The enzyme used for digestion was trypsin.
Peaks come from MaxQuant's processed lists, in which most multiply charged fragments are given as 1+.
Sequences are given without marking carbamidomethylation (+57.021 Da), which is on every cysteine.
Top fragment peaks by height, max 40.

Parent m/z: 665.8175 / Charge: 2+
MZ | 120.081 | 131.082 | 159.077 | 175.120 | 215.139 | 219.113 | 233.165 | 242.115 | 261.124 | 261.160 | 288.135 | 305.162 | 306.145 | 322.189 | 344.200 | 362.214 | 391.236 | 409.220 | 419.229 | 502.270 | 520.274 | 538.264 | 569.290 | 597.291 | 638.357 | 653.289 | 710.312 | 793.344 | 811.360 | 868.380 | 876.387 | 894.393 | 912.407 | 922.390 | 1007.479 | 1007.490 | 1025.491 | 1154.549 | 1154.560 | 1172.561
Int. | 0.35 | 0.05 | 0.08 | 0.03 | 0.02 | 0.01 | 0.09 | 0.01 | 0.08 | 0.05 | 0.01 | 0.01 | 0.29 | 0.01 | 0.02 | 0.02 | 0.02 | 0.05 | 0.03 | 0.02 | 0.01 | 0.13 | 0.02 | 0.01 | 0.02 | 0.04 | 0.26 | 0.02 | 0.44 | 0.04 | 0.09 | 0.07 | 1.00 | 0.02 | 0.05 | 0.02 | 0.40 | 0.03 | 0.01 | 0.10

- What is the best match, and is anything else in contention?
  SAFLTTGDESFR (prob. 99%)

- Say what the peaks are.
  y8 (912.407), y7 (811.360), y9 (1025.491), immonium F (120.081), b3 (306.145), y6 (710.312), y4 (538.264), y10 (1172.561), FL-28 internal (233.165), b2 (159.077), y8-18 (894.393), y3 (409.220), y9-18 (1007.479), FL internal (261.160), a2 (131.082), y5 (653.289), y10-18 (1154.549), y1 (175.120), b4 (419.229), y7-18 (793.344), a4 (391.236), LT internal (215.139), b5-18 (502.270), b5 (520.274), y2-17 (305.162), y2 (322.189), AF internal (219.113), b3-18 (288.135)